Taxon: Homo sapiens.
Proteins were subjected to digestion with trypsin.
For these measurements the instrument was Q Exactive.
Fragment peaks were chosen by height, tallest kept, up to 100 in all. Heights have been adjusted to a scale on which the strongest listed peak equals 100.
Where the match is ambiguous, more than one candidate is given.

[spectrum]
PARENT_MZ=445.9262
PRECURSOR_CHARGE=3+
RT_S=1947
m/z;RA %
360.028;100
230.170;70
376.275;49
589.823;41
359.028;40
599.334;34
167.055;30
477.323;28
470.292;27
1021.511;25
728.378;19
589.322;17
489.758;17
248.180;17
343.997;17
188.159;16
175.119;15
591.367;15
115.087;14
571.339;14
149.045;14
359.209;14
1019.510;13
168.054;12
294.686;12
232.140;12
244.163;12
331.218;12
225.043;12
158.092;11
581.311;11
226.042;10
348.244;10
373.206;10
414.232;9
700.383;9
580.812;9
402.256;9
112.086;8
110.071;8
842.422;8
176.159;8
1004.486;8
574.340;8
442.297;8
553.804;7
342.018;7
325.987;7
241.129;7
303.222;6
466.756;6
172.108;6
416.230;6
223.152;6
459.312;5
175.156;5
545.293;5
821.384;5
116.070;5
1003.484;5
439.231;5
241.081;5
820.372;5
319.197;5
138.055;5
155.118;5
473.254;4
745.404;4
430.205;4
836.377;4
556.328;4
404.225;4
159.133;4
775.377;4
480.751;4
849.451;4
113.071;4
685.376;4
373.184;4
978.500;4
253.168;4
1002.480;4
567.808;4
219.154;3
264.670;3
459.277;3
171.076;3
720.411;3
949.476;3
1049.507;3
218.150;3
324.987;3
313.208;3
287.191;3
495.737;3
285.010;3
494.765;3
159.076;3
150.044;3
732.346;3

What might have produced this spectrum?
(+229.16)-TREENTK(+229.16)
Certainty: 0.99

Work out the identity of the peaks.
{"imm. R-17": 112.086, "whole tag": 230.170, "b2^2+": 244.163, "a1": 303.222, "b1": 331.218, "b4^2+": 373.206, "y1": 376.275, "y2-18": 459.312, "b2-17": 470.292, "y2": 477.323, "b6^2+": 480.751, "y6-17^2+": 494.765, "y3-17": 574.340, "y3": 591.367, "b3-17": 599.334, "y4": 720.411, "b4-17": 728.378, "b4": 745.404, "b5-17": 842.422, "y5": 849.451}

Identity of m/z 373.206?
m/z 373.206 corresponds to b4^2+, i.e. the first 4 residues (TREE), charge 2+.